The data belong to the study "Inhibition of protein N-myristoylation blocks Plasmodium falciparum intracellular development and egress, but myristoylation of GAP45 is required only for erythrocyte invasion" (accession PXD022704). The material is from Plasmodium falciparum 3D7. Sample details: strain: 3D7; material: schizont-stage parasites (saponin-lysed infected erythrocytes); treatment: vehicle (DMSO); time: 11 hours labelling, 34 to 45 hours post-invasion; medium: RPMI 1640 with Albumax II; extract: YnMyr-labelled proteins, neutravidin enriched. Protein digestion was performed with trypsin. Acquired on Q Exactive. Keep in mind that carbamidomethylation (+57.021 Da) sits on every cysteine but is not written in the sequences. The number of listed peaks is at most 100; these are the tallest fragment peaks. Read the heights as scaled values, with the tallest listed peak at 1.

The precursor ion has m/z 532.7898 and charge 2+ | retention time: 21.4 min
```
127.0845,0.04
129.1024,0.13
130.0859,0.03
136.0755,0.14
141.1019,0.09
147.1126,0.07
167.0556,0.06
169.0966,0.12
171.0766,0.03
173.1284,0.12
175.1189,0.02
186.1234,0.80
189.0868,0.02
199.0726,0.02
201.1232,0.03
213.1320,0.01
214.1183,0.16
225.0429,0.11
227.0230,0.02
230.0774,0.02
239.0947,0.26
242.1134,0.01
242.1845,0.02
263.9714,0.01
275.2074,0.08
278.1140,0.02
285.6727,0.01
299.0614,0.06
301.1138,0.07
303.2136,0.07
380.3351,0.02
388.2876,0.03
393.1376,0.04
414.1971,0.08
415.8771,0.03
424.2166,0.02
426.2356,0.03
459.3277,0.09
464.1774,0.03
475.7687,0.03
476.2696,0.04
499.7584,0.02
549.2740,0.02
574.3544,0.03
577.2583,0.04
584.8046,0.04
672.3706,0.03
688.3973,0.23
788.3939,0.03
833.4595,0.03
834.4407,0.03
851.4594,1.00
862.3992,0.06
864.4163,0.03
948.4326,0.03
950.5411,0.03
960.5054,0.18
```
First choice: NVYNDALKK - very strong
Elemental formula: C47H77N13O15; Matched intensity: 64%; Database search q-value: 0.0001; Organism: Plasmodium falciparum; Precursor neutral mass: 1063.565 Da; Order not fixed by the main ion series: none
Fragment ions: y1 at 147.1126; y2 at 275.2074; y3 at 388.2876; y4 at 459.3277; y5 at 574.3544; y6 at 688.3973; y7 at 851.4594; y7++ at 426.2356; y8++ at 475.7687; b2 at 214.1183; y1-H2O at 129.1024; y1-NH3 at 130.0859; y7-NH3 at 834.4407; a2 at 186.1234; int(ND) at 230.0774; int(LK) at 242.1845; int(YN) at 278.1140; int(NDA) at 301.1138; int(YND) at 393.1376; int(NDAL) at 414.1971; int(YNDA) at 464.1774; imm(Y) at 136.0755